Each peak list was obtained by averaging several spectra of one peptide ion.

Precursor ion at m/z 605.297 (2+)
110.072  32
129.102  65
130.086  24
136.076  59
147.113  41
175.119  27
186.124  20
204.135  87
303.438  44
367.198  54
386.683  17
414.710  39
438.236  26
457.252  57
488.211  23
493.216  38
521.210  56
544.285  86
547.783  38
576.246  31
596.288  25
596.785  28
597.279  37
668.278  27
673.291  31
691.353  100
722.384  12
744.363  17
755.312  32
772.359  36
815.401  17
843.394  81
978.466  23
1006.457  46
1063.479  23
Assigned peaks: y1 +K = 147.11, y2 +G = 204.14, y3 +Y = 367.20, y4 +A = 438.24, y7 +GQV = 722.38, y10++ +RTD = 547.78, b4 = 488.21, b6 +GQ = 673.29, b7 +V = 772.36, b7++ = 386.68, b8 +A = 843.39, b9 +Y = 1006.46, b10 +G = 1063.48, y1-H2O = 129.10, y1-NH3 = 130.09, y2-H2O = 186.12, a7 = 744.36, a8 = 815.40, a9 = 978.47, precursor-H2O++ = 596.29, precursor-NH3++ = 596.79, Imm-Y = 136.08, precursor-NH3++ 13C = 597.28
Potential peptides:
- DRTDGQVAYGK | 0.99
Modified residues: none; Elemental formula: C50H80N16O19; Calculated mass: 1208.5786 Da; Intensity explained: 59%; Order not fixed by the main ion series: R2-D4, G5-Q6

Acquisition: The sample under study is from Escherichia coli. The spectra were recorded with HCD fragmentation.